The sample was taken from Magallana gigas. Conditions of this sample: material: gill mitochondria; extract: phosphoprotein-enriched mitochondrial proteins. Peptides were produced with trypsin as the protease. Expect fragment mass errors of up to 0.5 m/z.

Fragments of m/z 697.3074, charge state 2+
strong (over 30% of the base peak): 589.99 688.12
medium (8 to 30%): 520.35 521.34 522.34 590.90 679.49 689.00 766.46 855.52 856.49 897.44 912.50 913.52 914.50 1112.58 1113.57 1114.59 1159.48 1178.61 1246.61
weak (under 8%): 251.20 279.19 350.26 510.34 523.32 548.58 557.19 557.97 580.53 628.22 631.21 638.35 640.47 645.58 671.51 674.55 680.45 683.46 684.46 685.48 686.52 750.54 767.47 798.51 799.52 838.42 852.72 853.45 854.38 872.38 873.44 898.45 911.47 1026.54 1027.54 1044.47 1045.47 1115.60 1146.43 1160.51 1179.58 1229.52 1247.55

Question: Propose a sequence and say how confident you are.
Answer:
1. YADFMQQFDTK	99%

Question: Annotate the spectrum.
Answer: 510.34 y4 | 638.35 y5 | 766.46 y6 | 897.44 y7 | 1044.47 y8 | 1159.48 y9 | 350.26 b3 | 628.22 b5 | 1146.43 b9 | 1026.54 y8-H2O | 1229.52 b10-H2O | 688.12 parent-H2O^2 | 767.47 y6 isotope | 898.45 y7 isotope | 1045.47 y8 isotope | 1160.51 y9 isotope